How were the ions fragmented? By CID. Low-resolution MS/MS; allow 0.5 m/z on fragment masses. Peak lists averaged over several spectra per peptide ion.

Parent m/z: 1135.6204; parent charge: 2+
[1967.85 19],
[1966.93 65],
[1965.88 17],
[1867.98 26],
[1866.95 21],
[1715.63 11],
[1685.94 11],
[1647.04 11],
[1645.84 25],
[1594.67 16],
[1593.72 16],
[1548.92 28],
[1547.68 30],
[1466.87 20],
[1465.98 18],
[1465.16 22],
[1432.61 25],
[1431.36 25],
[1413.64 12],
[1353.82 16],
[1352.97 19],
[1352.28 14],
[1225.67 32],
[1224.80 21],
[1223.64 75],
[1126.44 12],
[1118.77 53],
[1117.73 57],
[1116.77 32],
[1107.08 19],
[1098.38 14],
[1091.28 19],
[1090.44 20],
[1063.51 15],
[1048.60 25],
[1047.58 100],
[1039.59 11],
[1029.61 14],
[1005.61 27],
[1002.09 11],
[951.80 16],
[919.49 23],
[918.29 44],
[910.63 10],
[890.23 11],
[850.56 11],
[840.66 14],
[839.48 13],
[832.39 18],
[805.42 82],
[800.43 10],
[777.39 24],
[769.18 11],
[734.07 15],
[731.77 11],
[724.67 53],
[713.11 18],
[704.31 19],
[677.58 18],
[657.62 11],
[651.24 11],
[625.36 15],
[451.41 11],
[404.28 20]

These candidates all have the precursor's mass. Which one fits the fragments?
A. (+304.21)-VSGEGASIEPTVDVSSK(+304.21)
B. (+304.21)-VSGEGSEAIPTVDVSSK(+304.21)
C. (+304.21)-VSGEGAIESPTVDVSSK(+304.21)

C, (+304.21)-VSGEGAIESPTVDVSSK(+304.21).

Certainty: confident, 99%
Peak identities: b1 = 404.28 | y1 = 451.41 | y3 = 625.36 | y4 or y11-H2O^2 = 724.67 | y12^2 = 769.18 | a6 = 777.39 | b6 = 805.42 | y5 = 839.48 | b8-H2O = 1029.61 | y7 = 1039.59 | b8 = 1047.58 | b8 13C = 1048.60 | prec-H2O^2 = 1126.44 | y9 = 1223.64 | y9 13C = 1224.80 | b12-H2O = 1413.64 | y13 = 1593.72 | y13 13C = 1594.67 | b14 = 1645.84 | b14 13C = 1647.04 | y16 = 1866.95 | y16 13C = 1867.98